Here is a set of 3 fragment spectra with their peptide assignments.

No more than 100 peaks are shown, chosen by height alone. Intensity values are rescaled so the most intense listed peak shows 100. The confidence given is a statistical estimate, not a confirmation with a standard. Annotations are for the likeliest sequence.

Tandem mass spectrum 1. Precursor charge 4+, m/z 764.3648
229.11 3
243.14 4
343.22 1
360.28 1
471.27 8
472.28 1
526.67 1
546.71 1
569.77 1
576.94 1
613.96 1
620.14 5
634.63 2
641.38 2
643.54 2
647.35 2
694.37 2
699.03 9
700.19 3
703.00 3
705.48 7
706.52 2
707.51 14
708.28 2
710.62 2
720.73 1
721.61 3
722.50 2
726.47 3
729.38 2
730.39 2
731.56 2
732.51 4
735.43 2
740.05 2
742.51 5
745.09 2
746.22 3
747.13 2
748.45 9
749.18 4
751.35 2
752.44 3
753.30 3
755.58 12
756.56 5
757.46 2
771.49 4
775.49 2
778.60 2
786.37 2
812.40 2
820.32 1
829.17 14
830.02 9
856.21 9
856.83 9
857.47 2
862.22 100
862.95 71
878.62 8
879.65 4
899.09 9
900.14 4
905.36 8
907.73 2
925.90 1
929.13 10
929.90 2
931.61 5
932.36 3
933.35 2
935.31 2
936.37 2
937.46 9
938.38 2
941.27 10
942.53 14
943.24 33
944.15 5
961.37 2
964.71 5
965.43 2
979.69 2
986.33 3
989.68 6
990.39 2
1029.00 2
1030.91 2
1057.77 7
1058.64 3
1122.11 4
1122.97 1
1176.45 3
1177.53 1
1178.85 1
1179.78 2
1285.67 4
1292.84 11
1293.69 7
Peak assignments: 620.14 y6; 829.17 y15^2; 929.13 y17^2; 1122.11 y21^2; 748.45 y21^3; 1292.84 y24^2; 862.22 y24^3; 943.24 y26^3; 229.11 b2; 699.03 b6; 941.27 b8; 700.19 b6 isotope
Peptide: VENQPMIEGEATVTNNTPKEDHASVESK
ID confidence: 0.99
Molecular formula: C126H204N36O50S
Precursor mass error: +1.7 ppm
Explained intensity: 36%
Bond coverage: 8 of 27

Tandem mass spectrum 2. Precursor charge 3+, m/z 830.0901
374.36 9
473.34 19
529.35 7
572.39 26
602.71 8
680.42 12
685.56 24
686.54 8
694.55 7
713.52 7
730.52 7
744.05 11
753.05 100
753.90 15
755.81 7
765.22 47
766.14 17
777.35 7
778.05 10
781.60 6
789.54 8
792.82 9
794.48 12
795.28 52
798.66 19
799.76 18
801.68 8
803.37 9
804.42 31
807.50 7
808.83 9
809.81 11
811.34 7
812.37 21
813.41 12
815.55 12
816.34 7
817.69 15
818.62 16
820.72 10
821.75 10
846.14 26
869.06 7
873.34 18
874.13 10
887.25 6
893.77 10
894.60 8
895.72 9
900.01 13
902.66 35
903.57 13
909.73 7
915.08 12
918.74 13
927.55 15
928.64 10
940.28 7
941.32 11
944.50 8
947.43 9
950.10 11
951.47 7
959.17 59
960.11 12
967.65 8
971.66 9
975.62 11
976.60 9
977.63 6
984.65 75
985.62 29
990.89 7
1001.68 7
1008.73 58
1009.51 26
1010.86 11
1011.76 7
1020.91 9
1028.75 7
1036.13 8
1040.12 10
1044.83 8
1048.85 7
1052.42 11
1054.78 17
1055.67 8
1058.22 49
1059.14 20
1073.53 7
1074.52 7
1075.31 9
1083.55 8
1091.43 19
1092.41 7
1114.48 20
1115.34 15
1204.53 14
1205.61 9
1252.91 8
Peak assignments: 374.36 y3; 473.34 y4; 572.39 y5; 685.56 y6; 798.66 y7; 927.55 y8; 984.65 y9; 1044.83 y19^2; 529.35 b5; 944.50 b9; 1091.43 b10; 1204.53 b11; 602.71 b11^2; 753.05 b14^2; 846.14 b16^2; 902.66 b17^2; 959.17 b18^2; 1008.73 b19^2; 1058.22 b20^2; 967.65 y9-17; 812.37 b8-18; 1073.53 b10-18; 1074.52 b10-17; 744.05 b14-18^2; 950.10 b18-18^2; 686.54 y6 isotope; 813.41 b8-18 isotope; 928.64 y8 isotope; 985.62 y9 isotope; 1092.41 b10 isotope; 1205.61 b11 isotope
Peptide: DGDLQDDANFISNVGELIVVLNK
ID confidence: 0.99
Molecular formula: C108H174N28O39
Precursor mass error: -0.3 ppm
Explained intensity: 47%
Bond coverage: 12 of 22

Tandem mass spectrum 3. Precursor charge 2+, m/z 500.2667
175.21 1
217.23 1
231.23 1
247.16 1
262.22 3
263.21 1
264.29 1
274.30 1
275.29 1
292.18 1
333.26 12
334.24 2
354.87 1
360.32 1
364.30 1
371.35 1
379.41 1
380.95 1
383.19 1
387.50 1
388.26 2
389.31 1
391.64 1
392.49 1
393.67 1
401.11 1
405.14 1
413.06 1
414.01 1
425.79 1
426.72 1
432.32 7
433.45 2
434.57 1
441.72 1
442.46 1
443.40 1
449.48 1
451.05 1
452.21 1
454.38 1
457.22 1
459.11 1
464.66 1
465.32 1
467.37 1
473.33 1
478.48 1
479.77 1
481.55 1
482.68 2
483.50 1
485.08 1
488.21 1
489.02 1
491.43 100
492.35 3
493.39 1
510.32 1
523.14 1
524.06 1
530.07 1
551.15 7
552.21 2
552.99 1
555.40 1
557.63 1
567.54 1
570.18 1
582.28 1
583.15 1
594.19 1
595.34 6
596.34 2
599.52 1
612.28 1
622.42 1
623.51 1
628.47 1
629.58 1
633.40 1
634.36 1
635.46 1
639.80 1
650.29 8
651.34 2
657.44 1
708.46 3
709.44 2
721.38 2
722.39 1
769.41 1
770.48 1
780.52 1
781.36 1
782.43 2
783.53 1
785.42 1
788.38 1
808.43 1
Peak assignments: 262.22 y2; 333.26 y3; 432.32 y4; 595.34 y5; 708.46 y6; 388.26 b3-17; 551.15 b4-17; 650.29 b5-17; 491.43 precursor-18^2; 389.31 b3-17 isotope; 433.45 y4 isotope; 552.21 b4-17 isotope; 596.34 y5 isotope; 651.34 b5-17 isotope; 709.44 y6 isotope
Peptide: QYIYVASR
ID confidence: 0.99
Molecular formula: C46H70N12O13
Precursor mass error: +0.3 ppm
Explained intensity: 76%
Bond coverage: 5 of 7

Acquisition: The sample was obtained from Magallana gigas. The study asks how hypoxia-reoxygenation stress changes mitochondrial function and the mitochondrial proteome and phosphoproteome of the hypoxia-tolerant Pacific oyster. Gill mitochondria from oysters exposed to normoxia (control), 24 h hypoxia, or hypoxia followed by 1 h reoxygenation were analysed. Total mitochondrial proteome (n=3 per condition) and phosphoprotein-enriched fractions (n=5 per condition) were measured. Protein digestion was performed with trypsin. Low-resolution MS/MS; allow 0.5 m/z on fragment masses.